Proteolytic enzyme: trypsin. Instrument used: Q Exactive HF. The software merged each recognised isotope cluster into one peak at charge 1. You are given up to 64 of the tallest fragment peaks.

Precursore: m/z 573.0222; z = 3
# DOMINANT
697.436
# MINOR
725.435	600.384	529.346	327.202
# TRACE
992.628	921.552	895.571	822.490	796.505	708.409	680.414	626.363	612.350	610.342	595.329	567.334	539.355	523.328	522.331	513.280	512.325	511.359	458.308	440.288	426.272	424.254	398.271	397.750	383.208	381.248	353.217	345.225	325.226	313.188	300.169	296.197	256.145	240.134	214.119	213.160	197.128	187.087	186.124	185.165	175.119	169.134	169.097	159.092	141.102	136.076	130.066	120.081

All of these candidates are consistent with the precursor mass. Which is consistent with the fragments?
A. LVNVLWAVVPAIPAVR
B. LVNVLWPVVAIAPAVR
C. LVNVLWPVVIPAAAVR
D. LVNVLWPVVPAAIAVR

D; LVNVLWPVVPAAIAVR. Ion matches (b and y): 8 for A, 13 for B, 13 for C and 16 for D.

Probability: 99%
Annotation:
int PA-CO	141.10
Imm-W	159.09
int PA	169.10
int PV-CO	169.13
y1	175.12
a2	185.17
int VN-CO	186.12
int PV	197.13
b2	213.16
int VN	214.12
int PAA	240.13
int PVV	296.20
int LW	300.17
int VNV	313.19
b3	327.20
y3	345.23
int PAAI	353.22
int WPV	383.21
int PAAIA	424.25
b4	426.27
y4	458.31
a5	511.36
int NVLW	513.28
b5-NH3	522.33
int PAAIAV	523.33
y5	529.35
b5	539.36
y6	600.38
y7-NH3	680.41
y7	697.44
b6-NH3	708.41
b6	725.44
y8	796.51
b7	822.49
y9	895.57
b8	921.55
y10	992.63